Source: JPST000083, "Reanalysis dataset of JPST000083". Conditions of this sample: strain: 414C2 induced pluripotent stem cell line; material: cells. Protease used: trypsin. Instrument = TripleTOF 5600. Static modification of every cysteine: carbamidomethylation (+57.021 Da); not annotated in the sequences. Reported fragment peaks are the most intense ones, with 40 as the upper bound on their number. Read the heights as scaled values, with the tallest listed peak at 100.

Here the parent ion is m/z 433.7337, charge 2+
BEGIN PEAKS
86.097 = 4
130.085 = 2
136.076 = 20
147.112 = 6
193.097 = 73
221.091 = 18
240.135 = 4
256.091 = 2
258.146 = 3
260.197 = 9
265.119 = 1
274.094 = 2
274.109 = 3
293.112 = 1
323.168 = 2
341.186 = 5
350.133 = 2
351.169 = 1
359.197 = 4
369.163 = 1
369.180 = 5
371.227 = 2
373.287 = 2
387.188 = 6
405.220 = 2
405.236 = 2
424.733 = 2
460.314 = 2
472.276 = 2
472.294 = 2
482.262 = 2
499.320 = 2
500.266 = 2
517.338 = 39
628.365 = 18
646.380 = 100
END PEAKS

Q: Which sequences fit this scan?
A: GYEGSLIK 99%

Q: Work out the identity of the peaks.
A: imm. L/I (86.097), y1-NH3+ (130.085), imm. Y (136.076), y1+ (147.112), a2+ (193.097), b2+ (221.091), internal GSL-H2O (240.135), internal GSL (258.146), y2+ (260.197), internal YE-CO (265.119), internal YE (293.112), b3+ (350.133), internal GSLI (371.227), y3+ (373.287), internal EGSL (387.188), y7++ (405.220), parent-H2O++ (424.733), y4+ (460.314), y5-H2O+ (499.320), y5+ (517.338), y6-H2O+ (628.365), y6+ (646.380)

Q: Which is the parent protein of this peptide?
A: RNA-binding protein with multiple splicing (RBPMS, Q93062), residues 49 to 56; number of other genes with the same peptide: 1.

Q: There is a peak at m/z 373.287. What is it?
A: m/z: 373.287 | Ion: y3+ | Description: the last 3 residues (LIK), charge 1+